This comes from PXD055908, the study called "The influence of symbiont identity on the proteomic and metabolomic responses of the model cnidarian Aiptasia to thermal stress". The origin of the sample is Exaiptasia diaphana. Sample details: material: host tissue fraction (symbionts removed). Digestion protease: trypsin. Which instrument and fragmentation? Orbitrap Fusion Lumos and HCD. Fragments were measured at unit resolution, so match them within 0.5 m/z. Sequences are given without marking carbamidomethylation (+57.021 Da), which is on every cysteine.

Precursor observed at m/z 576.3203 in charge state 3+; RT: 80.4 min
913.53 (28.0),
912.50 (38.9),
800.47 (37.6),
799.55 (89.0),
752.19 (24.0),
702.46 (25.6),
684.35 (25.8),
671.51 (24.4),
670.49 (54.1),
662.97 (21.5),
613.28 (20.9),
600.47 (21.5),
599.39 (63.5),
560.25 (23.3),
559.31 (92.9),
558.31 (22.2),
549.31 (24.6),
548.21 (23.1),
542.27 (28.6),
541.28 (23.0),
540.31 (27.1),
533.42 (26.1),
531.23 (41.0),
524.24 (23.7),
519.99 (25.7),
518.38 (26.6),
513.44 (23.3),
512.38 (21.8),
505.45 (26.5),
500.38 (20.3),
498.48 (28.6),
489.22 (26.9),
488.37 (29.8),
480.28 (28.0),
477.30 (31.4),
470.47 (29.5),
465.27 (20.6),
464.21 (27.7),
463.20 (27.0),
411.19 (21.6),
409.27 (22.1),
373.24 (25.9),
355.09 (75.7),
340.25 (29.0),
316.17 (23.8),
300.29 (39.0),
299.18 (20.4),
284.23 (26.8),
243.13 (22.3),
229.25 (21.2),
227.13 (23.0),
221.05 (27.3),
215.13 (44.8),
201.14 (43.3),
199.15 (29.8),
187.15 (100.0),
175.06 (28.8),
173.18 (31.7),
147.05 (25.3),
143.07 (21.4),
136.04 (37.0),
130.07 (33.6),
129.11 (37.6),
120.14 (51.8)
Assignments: 129.11 [y(1)-H2O] | 147.05 [y(1)] | 187.15 [a(2)] | 215.13 [b(2)] | 300.29 [y(5)²⁺] | 316.17 [b(3)] | 373.24 [y(3)] | 513.44 [y(9)²⁺] | 599.39 [y(5)] | 600.47 [y(5) 13C] | 613.28 [b(12)²⁺] | 662.97 [y(12)²⁺] | 670.49 [y(6)] | 671.51 [y(6) 13C] | 684.35 [b(7)-H2O] | 702.46 [b(7)] | 799.55 [y(7)] | 800.47 [y(7) 13C] | 912.50 [y(8)] | 913.53 [y(8) 13C]
Peptide: DVTSLADILEAPEIIK
Probability: 0.99
Mods: none
Formula: C77H131N17O27
Theoretical neutral mass: 1725.9400 Da
Matched intensity: 37%
Cleavages seen: 11 of 15
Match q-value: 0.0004
Observed mass: 1725.939 Da